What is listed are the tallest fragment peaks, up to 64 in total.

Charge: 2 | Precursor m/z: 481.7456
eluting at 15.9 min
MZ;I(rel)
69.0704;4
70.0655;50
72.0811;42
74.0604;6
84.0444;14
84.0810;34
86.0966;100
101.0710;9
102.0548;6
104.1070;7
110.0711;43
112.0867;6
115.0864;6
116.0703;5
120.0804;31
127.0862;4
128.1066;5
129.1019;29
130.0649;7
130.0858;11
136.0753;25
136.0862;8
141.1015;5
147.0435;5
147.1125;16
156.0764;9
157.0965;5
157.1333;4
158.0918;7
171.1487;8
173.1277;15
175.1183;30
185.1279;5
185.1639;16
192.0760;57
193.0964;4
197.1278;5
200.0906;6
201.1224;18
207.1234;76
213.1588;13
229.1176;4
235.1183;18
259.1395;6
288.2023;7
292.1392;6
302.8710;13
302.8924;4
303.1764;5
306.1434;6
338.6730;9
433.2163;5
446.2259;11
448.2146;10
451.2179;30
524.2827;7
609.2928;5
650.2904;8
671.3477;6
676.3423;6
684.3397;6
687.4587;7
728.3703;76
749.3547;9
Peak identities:
y1 +R: 175.1183
y4 +TFT: 524.2827
y5 +F: 671.3477
y6 +G: 728.3703
y7++ +H: 433.2163
b2 +[+26.0157]-AH: 235.1183
b3 +G: 292.1392
y1-NH3: 158.0918
y2-NH3: 259.1395
a1: 70.0655
a2: 207.1234
int GFT: 306.1434
Imm-T: 74.0604
Imm-H: 110.0711
Imm-R-NH3: 112.0867
Imm-F: 120.0804
Top candidate: [+26.0157]-AHGFTFTR, probability 75%

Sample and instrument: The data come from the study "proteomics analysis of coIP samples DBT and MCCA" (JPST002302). The sample under study is from Mus musculus. The sample: genotype: wild type; treatment: anti-MCCA antibody pull-down. Digestion: trypsin. Spectra were acquired by HCD fragmentation; the instrument was Q Exactive.